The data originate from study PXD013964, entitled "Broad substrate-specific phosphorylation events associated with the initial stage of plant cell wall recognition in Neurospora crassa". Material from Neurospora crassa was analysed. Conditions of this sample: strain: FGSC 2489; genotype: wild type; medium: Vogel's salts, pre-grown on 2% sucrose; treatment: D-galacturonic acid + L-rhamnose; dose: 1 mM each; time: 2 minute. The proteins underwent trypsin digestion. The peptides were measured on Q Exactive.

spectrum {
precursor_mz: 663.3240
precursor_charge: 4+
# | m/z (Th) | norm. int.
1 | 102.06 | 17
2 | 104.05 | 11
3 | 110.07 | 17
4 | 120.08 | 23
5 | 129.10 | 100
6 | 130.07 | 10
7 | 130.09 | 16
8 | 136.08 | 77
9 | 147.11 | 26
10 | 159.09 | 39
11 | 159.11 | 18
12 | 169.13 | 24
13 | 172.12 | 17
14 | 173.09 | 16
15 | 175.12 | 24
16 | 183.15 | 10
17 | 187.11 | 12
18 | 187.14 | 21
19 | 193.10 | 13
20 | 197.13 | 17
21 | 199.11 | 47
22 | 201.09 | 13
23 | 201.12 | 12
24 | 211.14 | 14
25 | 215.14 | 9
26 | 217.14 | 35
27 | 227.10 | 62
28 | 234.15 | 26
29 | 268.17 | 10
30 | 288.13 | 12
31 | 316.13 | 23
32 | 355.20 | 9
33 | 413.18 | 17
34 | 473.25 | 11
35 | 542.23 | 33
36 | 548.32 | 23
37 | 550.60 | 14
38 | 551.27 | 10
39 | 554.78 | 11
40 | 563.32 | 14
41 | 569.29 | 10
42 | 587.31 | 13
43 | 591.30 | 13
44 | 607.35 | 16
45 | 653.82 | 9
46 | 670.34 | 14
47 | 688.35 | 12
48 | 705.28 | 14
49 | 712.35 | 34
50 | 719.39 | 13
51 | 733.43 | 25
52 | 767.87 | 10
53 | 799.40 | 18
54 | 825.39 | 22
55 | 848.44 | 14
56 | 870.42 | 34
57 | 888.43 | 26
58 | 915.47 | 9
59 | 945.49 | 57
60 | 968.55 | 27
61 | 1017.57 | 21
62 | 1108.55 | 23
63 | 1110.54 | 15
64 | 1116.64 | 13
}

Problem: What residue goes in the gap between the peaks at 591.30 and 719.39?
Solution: The observed gap, 128.09, agrees with the residue mass of lysine (K), 128.09.

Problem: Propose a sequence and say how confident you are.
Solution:
- AETKLDETIPEWEYPEKEEVSK: 0.99

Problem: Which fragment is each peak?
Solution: y1 +K at 147.11, y2 +S at 234.15, y5 +EEV at 591.30, y6 +K at 719.39, y7 +E at 848.44, y8 +P at 945.49, y8++ at 473.25, y9 +Y at 1108.55, y9++ at 554.78, y11++ +WE at 712.35, y13++ +PE at 825.39, y13+++ at 550.60, b2 +AE at 201.09, b8 at 888.43, y1-H2O at 129.10, y1-NH3 at 130.09, b8-H2O at 870.42, a2 at 173.09, int(PEK) at 355.20, int(PEWE) at 542.23, imm(E) at 102.06, imm(Y) at 136.08, imm(W) at 159.09